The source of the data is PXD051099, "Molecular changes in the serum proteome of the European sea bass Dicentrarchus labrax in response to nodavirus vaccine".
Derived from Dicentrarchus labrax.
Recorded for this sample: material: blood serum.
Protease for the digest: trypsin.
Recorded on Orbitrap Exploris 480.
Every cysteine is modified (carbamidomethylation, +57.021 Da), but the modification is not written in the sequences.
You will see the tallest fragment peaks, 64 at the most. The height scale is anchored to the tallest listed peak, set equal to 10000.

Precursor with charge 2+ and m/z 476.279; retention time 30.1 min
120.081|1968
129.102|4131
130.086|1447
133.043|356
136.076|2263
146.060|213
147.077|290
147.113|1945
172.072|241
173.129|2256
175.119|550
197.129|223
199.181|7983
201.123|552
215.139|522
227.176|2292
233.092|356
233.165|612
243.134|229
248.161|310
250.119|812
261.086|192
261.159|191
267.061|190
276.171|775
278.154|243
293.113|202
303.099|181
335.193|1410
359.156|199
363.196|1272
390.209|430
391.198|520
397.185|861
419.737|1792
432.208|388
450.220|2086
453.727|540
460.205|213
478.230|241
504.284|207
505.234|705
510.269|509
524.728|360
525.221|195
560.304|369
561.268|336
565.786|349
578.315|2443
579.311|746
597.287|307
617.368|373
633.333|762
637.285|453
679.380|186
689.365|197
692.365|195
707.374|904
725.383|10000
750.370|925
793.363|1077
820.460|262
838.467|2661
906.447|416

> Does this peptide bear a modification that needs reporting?
No reportable modification.

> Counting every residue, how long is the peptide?
A total of 8 residues.

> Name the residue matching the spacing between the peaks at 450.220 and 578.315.
That is a gap of 128.095, so it matches lysine (K) (residue mass 128.095).

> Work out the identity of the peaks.
147.113: y1
248.161: y2
335.193: y3
450.220: y4
578.315: y5
725.383: y6
363.196: y6++
838.467: y7
419.737: y7++
227.176: b2
617.368: b5
129.102: y1-H2O
130.086: y1-NH3
432.208: y4-H2O
560.304: y5-H2O
707.374: y6-H2O
820.460: y7-H2O
199.181: a2
233.165: internal-LF-CO
261.159: internal-LF
276.171: internal-FK
391.198: internal-FKD
478.230: internal-FKDS
504.284: internal-LFKD
120.081: immonium F

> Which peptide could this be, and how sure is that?
LLFKDSTK, 99%

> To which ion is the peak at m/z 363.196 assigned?
Identity of m/z 363.196: y6++ - the last 6 residues (FKDSTK), charge 2+.